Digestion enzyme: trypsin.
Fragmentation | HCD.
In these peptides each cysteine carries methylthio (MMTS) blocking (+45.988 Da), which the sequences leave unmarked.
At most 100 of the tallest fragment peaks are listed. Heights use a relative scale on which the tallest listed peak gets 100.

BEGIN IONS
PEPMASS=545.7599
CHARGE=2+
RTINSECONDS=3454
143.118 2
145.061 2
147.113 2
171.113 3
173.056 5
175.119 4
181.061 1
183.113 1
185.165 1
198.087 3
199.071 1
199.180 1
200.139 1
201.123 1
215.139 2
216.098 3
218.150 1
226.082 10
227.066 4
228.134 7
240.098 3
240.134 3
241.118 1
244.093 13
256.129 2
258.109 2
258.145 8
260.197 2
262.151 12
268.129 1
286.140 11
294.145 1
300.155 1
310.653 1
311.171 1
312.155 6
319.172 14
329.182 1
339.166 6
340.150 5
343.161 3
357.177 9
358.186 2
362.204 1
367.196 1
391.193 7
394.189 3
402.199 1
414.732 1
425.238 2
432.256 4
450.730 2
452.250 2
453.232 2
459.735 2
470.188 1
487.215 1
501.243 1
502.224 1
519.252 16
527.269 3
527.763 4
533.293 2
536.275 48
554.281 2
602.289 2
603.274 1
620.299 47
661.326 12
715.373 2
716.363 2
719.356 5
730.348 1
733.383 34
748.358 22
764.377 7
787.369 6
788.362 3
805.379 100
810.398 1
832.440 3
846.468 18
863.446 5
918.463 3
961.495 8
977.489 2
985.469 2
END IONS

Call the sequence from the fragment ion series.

With a charge of 2+, the precursor at m/z 545.7599 amounts to 1089.505 Da as a neutral molecule.

y series, reading in from the C-terminus, initial value water plus a proton (19.018):
y1 175.119: +156.101 = R
y2 262.151: +87.032 = S
y3 319.172: +57.021 = G
y4 432.256: +113.084 = L/I
y6 661.326: +229.070 = a mass that would fit D + N
y7 748.358: +87.032 = S
y8 805.379: +57.021 = G
y9 918.463: +113.084 = L/I
Last y -> MH+ (whole peptide): 172.05 = a mass that would fit D + G

b series from the N-terminal end, starting value H+ (1.007):
b2 173.056: +172.049 = a mass that would fit D + G
b3 286.140: +113.084 = L/I
b4 343.161: +57.021 = G

That gives (172.049 Da)LGS(229.070 Da)LGSR; these steps do not settle the rest. L = Leu or Ile.

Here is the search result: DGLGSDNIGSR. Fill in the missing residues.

The gap of 172.049 is DG, calculated 172.048.
The gap of 229.070 is DN, calculated 229.070.
The peptide's calculated mass is 1089.505 Da.

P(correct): 99%
Peak annotations: y8 at 805.379 | y7 at 748.358 | y3 at 319.172 | y6 at 661.326 | y2 at 262.151 | b3 at 286.140 | a3 at 258.145 | GLG internal at 228.134 | y8-H2O at 787.369 | b2 at 173.056 | y1 at 175.119 | y4 at 432.256 | y9 at 918.463 | b4 at 343.161 | y8-H2O++ at 394.189 | y9++ at 459.735 | y9-H2O++ at 450.730 | a2 at 145.061 | b3-H2O at 268.129 | y7-H2O at 730.348
Probable second peptide in the scan: QDILTQESR, 2+, precursor 545.28. Ions: b2 at 244.093 | b3 at 357.177 | y3 at 391.193 | y4 at 519.252 | y5 at 620.299 | y6 at 733.383 | y7 at 846.468 | y8 at 961.495